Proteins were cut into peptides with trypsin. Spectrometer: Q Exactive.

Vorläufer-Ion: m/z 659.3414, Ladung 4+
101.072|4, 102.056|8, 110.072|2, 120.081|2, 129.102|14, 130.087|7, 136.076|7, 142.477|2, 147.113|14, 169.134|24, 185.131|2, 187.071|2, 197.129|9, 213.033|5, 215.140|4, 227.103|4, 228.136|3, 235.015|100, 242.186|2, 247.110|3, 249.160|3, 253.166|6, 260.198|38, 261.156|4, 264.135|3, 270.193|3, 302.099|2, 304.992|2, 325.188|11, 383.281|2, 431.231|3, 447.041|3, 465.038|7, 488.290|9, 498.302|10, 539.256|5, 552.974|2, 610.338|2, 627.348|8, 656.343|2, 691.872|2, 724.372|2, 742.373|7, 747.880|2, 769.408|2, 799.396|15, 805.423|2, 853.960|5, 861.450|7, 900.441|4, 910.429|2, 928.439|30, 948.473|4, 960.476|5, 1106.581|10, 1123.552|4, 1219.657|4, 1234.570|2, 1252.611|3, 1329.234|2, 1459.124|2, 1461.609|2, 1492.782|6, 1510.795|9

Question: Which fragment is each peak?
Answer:
147.113 → y1
260.198 → y2
1106.581 → y9
1219.657 → y10
610.338 → y10^2
691.872 → y11^2
1510.795 → y12
805.423 → y13^2
853.960 → y14^2
270.193 → b2
383.281 → b3
498.302 → b4
627.348 → b5
742.373 → b6
799.396 → b7
928.439 → b8
1252.611 → b11
129.102 → y1-H2O
130.087 → y1-NH3
242.186 → y2-H2O
1492.782 → y12-H2O
253.166 → b2-NH3
724.372 → b6-H2O
910.429 → b8-H2O
900.441 → a8
169.134 → int. PV-CO
187.071 → int. GE
197.129 → int. PV
227.103 → int. EP
228.136 → int. VQ
302.099 → int. EN[+0.9840]G
325.188 → int. PVQ
101.072 → imm Q
102.056 → imm E
136.076 → imm Y

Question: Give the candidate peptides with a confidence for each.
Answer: LRLDEN[+0.9840]GEPVQYISEYRPVDIK
Match probability: 99%
Also possible: none

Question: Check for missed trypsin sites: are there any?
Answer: Missed sites: 1, after R2.

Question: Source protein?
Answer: Surfactin synthase subunit 1 (srfAA, P27206), residues 65 to 86.

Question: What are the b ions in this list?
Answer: b2, b3, b4, b5, b6, b7, b8 and b11.

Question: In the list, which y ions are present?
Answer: y1, y2, y9, y10, y11, y12, y13 and y14.